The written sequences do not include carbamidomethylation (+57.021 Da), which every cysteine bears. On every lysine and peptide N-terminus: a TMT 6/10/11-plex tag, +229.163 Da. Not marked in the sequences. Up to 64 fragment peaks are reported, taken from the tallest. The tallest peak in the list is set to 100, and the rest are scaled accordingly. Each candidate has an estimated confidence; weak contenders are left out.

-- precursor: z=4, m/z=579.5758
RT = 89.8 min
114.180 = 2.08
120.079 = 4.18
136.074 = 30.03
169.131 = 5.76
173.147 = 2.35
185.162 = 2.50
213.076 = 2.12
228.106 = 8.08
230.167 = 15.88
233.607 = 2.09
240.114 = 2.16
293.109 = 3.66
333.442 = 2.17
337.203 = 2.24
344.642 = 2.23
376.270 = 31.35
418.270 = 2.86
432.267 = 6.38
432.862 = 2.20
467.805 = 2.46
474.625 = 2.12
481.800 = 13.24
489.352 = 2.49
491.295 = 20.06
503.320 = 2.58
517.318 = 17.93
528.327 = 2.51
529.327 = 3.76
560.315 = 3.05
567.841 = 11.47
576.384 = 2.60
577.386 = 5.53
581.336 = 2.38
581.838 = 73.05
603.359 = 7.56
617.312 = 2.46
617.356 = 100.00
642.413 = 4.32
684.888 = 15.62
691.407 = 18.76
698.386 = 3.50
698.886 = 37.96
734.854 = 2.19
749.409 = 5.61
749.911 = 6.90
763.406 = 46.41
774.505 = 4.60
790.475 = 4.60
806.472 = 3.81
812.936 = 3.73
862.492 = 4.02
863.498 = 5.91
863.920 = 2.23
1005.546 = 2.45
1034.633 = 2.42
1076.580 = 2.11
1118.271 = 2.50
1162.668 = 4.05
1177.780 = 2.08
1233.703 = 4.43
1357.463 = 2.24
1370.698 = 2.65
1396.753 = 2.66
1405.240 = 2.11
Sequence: FKEVAEAYEVLSDK
ID confidence: secure, 99%
Other contenders: none found
Formula: C98[13C]12H174N19[15N]3O31
Precursor mass error: -12.4 ppm
Matched intensity: 73%
Bond coverage: 10 of 13
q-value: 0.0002
Protein match: DnaJ homolog subfamily B member 2 (Dnajb2, Q9QYI5)
Position in protein: 46-59
Taxon: Mus musculus
Measured neutral mass: 2314.274 Da
Residues the ladder does not order: F1-E3, L11-S12
Fragment ions:
114.180 = 2.08 <?>
120.079 = 4.18 <imm(F)>
136.074 = 30.03 <imm(Y)>
169.131 = 5.76 <?>
173.147 = 2.35 <?>
185.162 = 2.50 <?>
213.076 = 2.12 <?>
228.106 = 8.08 <?>
230.167 = 15.88 <tag ion>
233.607 = 2.09 <?>
240.114 = 2.16 <?>
293.109 = 3.66 <internal YE>
333.442 = 2.17 <?>
337.203 = 2.24 <y4-18(2+)>
344.642 = 2.23 <?>
376.270 = 31.35 <y1>
418.270 = 2.86 <?>
432.267 = 6.38 <b3(2+)>
432.862 = 2.20 <?>
467.805 = 2.46 <?>
474.625 = 2.12 <?>
481.800 = 13.24 <b4(2+)>
489.352 = 2.49 <?>
491.295 = 20.06 <y2>
503.320 = 2.58 <?>
517.318 = 17.93 <b5(2+)>
528.327 = 2.51 <?>
529.327 = 3.76 <?>
560.315 = 3.05 <y3-18>
567.841 = 11.47 <?>
576.384 = 2.60 <?>
577.386 = 5.53 <?>
581.336 = 2.38 <?>
581.838 = 73.05 <b6(2+)>
603.359 = 7.56 <?>
617.312 = 2.46 <?>
617.356 = 100.00 <b7(2+)>
642.413 = 4.32 <?>
684.888 = 15.62 <?>
691.407 = 18.76 <y4>
698.386 = 3.50 <?>
698.886 = 37.96 <b8(2+)>
734.854 = 2.19 <?>
749.409 = 5.61 <?>
749.911 = 6.90 <?>
763.406 = 46.41 <b9(2+)>
774.505 = 4.60 <?>
790.475 = 4.60 <y5>
806.472 = 3.81 <?>
812.936 = 3.73 <b10(2+)>
862.492 = 4.02 <?>
863.498 = 5.91 <?>
863.920 = 2.23 <?>
1005.546 = 2.45 <?>
1034.633 = 2.42 <?>
1076.580 = 2.11 <?>
1118.271 = 2.50 <?>
1162.668 = 4.05 <b6>
1177.780 = 2.08 <?>
1233.703 = 4.43 <b7>
1357.463 = 2.24 <?>
1370.698 = 2.65 <?>
1396.753 = 2.66 <?>
1405.240 = 2.11 <?>

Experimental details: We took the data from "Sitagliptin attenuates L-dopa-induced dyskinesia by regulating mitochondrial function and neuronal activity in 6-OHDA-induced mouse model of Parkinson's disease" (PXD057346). The sample derives from Mus musculus. Experimental condition: run type: fraction series; material: striatum; mixed conditions: vehicle + L-dopa and sitagliptin + L-dopa; fraction: fraction 05. Proteolysis was carried out with trypsin. How were the spectra acquired? On Orbitrap Exploris 240, using HCD.